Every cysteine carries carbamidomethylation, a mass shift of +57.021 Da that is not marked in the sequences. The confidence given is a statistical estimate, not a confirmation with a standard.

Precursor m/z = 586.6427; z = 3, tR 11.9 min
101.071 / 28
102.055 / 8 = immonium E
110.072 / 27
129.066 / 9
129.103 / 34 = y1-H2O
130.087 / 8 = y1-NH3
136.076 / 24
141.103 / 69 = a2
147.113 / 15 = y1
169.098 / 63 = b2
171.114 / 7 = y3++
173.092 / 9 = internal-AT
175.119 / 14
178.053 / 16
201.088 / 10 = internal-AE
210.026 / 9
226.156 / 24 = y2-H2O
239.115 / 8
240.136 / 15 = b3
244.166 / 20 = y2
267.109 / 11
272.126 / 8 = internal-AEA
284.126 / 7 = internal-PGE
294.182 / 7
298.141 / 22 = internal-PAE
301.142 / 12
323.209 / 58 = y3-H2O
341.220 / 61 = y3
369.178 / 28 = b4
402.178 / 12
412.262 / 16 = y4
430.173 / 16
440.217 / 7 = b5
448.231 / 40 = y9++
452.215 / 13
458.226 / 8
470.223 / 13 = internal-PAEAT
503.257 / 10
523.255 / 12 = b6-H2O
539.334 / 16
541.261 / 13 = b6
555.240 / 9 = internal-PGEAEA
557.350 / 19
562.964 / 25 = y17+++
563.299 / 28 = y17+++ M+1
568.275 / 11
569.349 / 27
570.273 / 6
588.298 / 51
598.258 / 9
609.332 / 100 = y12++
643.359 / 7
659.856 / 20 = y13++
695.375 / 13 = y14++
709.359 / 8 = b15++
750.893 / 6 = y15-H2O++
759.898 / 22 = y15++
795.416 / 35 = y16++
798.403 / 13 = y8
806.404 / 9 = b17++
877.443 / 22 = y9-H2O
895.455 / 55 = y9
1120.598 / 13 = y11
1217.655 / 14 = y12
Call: APAEATPPKPGEAEAPPK, 0.99
Mods: none
Elemental formula: C78H124N20O26
Mass error: +3.8 ppm
Explained intensity: 72%
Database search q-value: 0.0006
Protein: BAG family molecular chaperone regulator 3 (BAG3, O95817)
Specificity: one end was not made by the enzyme
Stretches of unproven order: P8-K9, G11-E14

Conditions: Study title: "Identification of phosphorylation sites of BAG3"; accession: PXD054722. The origin of the sample is Homo sapiens. Sample conditions: strain: HEK293; material: cells; genotype: BAG3-FLAG + CaMKIIδ(D-S)-Myc overexpression; extract: anti-FLAG immunoprecipitate, BAG3 gel band, trypsin digest. Peptides were generated by digestion with trypsin. Peptides were fragmented with HCD and the spectra were recorded on Q Exactive.